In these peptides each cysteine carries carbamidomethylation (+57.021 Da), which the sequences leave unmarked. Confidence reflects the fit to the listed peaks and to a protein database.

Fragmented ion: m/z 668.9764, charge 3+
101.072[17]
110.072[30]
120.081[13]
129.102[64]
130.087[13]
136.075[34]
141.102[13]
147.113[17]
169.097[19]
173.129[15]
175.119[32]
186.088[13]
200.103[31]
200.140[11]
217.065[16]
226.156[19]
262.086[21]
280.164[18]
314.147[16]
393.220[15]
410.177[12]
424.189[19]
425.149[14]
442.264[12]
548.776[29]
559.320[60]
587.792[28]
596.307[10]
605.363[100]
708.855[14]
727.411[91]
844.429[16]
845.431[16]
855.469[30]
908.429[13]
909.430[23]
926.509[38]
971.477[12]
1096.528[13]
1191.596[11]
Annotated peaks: Imm-Q (101.07), Imm-H (110.07), Imm-Y (136.08), internal AP-CO (141.10), internal AP (169.10), y(1) (175.12), internal QA (200.10), b(2) (262.09), y(5)(2+) (280.16), b(3) (425.15), y(5) (559.32), y(14)-NH3(2+) (708.86), y(7) (727.41), y(9) (855.47), y(10) (926.51)
Best hit: M(+15.99)NYM(+15.99)QNHQAGAPAPSLSR
Conf.: highly likely
Modified residues: oxidation on M1 and oxidation on M4
Molecular formula: C82H129N27O28S2
Matched intensity: 47%
Backbone bonds with an ion: 7 of 17
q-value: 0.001
Stretches of unproven order: M1-N2, M4-Q8, G10-A11, P12-A13, P14-S17

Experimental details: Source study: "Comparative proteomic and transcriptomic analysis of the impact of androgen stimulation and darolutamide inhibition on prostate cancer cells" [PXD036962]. Source species: Homo sapiens. Sample conditions: strain: VCaP; material: prostate cancer cell line. The enzyme used for digestion was trypsin. Acquisition: HCD on Q Exactive Plus.